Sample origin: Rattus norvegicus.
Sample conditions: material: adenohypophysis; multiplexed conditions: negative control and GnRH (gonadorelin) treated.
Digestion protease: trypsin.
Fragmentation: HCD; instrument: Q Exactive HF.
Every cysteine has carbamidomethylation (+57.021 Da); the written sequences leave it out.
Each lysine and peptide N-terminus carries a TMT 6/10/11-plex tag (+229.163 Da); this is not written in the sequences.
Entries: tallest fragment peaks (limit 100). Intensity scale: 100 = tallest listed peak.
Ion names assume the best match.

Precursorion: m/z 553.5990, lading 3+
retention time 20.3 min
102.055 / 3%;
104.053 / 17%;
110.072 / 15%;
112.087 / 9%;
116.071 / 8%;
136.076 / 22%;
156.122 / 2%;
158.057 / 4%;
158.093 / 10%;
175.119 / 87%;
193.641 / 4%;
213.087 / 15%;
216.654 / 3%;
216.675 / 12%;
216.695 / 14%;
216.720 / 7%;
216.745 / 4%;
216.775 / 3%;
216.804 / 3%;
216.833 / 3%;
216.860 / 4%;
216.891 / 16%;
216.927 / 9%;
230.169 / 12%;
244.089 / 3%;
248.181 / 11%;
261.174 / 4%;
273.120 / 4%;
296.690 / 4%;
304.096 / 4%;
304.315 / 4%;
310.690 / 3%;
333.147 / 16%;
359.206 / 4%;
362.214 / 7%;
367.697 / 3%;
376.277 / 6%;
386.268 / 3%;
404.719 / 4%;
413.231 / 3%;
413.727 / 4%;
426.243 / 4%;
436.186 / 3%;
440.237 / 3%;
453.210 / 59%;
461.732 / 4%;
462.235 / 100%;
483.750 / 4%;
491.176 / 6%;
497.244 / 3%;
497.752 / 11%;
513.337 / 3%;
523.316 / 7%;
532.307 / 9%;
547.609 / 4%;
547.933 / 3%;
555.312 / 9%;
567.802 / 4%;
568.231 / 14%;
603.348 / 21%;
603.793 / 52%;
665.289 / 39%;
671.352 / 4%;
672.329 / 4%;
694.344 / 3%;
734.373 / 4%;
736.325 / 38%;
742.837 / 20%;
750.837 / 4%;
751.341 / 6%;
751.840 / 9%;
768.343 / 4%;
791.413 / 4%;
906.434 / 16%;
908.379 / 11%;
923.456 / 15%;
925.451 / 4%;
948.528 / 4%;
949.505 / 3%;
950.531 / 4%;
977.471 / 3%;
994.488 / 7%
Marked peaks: 104.053: immonium M; 112.087: immonium R-NH3; 136.076: immonium Y; 158.093: y1-NH3; 175.119: y1; 193.641: b1++; 213.087: int PD; 230.169: cleaved tag; 273.120: y2-NH3; 304.096: int MGD; 310.690: b3++; 333.147: y5++; 367.697: b4-NH3++; 386.268: b1; 404.719: b5++; 436.186: y3-NH3; 453.210: y3; 462.235: b6++; 491.176: int PDYD; 497.752: b7++; 532.307: b2-NH3; 568.231: y4; 603.348: b3-NH3; 603.793: b9++; 665.289: y5; 736.325: y6; 742.837: b11++; 791.413: b5-NH3; 906.434: b6-NH3; 908.379: y8; 923.456: b6; 977.471: b7-NH3; 994.488: b7
ID: RYAMGDAPDYDR
Conf.: almost certain
Mods: only the fixed ones; Molecular formula: C68[13C]4H108N19[15N]O23S; Mass error: +1.8 ppm; Explained intensity: 71%; Backbone bonds with an ion: 9 of 11; Observed mass: 1657.775 Da; Stretches of unproven order: Y2-A3, Y10-D11